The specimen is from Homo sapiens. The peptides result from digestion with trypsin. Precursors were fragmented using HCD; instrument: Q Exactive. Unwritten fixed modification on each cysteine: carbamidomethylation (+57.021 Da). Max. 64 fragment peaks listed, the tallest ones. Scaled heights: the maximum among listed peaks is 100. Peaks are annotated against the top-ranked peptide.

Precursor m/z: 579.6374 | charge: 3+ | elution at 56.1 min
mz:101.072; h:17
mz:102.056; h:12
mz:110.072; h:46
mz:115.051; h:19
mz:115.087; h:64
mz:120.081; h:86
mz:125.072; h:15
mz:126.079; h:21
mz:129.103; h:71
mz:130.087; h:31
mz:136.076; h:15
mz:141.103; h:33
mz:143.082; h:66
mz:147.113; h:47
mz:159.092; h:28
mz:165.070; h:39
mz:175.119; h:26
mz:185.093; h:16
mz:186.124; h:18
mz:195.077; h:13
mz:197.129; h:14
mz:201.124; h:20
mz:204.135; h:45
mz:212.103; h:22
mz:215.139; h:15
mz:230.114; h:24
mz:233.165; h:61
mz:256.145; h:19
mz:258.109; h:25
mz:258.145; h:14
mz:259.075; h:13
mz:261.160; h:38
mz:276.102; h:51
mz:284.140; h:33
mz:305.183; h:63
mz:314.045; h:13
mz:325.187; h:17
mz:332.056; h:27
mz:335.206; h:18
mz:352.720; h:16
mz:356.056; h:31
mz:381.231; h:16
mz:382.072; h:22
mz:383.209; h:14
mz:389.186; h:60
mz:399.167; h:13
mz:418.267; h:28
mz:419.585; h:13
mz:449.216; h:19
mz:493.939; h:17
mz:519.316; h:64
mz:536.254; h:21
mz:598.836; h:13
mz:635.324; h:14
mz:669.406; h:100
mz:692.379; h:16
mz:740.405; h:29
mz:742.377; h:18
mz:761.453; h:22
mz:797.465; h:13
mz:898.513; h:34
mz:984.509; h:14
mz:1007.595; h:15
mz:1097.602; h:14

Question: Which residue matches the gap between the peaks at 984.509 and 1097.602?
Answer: The gap comes to 113.093. The residue that fits is leucine or isoleucine (L/I), residue mass 113.084.

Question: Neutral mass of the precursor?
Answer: Using (m/z − 1.00728) × 3, the mass is 1735.890 Da.

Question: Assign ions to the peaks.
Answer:
mz,ion
102.056,imm. E
110.072,imm. H
115.087,a2
125.072,b2-H2O
129.103,y1-H2O
130.087,y1-NH3
143.082,b2
147.113,y1
159.092,imm. W
230.114,a3
258.109,b3
258.145,y2-H2O
383.209,PWV internal
399.167,DPW internal
493.939,y11^3
598.836,y9^2
740.405,y11^2
742.377,y6
984.509,y7
1097.602,y8

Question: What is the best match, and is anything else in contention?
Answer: AADPWVLK(gg)HSELEK (0.99)